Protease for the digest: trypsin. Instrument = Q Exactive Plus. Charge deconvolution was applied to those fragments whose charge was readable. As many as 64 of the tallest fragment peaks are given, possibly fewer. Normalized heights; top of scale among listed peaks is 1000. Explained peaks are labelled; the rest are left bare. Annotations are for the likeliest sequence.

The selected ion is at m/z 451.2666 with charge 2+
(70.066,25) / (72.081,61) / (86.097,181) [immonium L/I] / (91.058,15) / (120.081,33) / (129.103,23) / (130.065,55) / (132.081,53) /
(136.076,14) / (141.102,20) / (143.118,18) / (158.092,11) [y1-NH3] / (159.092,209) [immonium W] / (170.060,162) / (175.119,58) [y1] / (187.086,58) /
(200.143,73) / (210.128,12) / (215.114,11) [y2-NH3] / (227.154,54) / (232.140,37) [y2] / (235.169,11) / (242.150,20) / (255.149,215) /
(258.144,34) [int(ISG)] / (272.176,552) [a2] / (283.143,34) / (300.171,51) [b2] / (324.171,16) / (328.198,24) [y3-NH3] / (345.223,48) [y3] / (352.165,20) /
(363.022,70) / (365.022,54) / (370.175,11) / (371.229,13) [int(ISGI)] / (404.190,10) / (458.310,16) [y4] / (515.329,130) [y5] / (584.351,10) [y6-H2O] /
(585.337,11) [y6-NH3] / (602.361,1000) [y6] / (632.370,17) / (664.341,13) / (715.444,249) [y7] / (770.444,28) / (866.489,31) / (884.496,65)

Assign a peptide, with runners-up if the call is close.
WISGILGR
Assignment confidence: very strong